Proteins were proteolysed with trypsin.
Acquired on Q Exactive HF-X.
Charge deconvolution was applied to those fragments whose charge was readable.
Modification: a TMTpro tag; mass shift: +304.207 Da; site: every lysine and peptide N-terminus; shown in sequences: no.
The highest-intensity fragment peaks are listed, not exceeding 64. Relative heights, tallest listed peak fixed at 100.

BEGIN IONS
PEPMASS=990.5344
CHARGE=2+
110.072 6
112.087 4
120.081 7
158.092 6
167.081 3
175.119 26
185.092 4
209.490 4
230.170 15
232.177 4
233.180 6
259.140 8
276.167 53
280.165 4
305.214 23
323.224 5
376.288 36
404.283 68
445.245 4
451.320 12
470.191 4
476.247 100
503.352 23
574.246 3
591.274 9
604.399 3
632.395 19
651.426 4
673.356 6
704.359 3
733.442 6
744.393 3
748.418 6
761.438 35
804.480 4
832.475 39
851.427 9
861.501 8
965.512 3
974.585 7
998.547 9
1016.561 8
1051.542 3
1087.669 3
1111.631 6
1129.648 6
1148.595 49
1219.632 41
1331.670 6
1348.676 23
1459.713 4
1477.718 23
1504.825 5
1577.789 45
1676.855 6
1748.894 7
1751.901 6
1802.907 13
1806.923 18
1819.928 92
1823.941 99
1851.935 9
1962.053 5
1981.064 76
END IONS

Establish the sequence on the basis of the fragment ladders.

The precursor ion at m/z 990.5344 carries charge 2+, so its neutral mass is 1979.054 Da.

y series, C-terminal residue first, counted from water plus a proton (19.018):
y1 175.119: +156.101 = R
y2 276.167: +101.048 = T
y4 476.247: +200.080 = tentatively A + E, or C + P, order unknown
y5 591.274: +115.027 = D
y6 704.359: +113.085 = L/I
y7 851.427: +147.068 = F
y9 1051.542: +200.115 = tentatively L/I + S, or T + V, order unknown
y10 1148.595: +97.053 = P
y11 1219.632: +71.037 = A
y12 1348.676: +129.044 = E
y13 1477.718: +129.042 = E
Delta (MH+ - last y): 502.34 = tentatively V + V, after taking off the terminal +304.21

In the b series, reading runs from the N-terminus and begins at a proton (1.007):
b1 404.283: +403.276 = V with the terminal +304.21
b2 503.352: +99.069 = V
b3 632.395: +129.043 = E
b4 761.438: +129.043 = E
b5 832.475: +71.037 = A
b7 1016.561: +184.086 = tentatively P + S, order unknown
b8 1129.648: +113.087 = L/I
b? 1504.825: +375.177 = an unassigned stretch

Across the two ladders, b 1016.561 to the complement of y 1051.542: 87.03 = S

These steps get as far as VVEEAPSLFLD[200.080]TR, leaving the gaps open. L stands for leucine or isoleucine, which have the same mass.

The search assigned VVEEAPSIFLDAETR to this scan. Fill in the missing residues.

200.080 Da is AE, whose residues add up to 200.080.
Calculated mass 1979.054 Da; observed 1979.054 Da.

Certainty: high
Fragment assignments:
112.087,immonium R-17
120.081,immonium F
158.092,y1-17
167.081,internal-PS-18
175.119,y1
185.092,internal-PS
259.140,y2-17
276.167,y2
305.214,intact tag
376.288,a1
404.283,b1
445.245,internal-PSIF
476.247,y4
503.352,b2
574.246,y5-17
591.274,y5
604.399,a3
632.395,b3
673.356,internal-PSIFLD
704.359,y6
733.442,a4
761.438,b4
804.480,a5
832.475,b5
851.427,y7
998.547,b7-18
1016.561,b7
1051.542,y9
1111.631,b8-18
1129.648,b8
1148.595,y10
1219.632,y11
1348.676,y12
1459.713,y13-18
1477.718,y13
1504.825,b11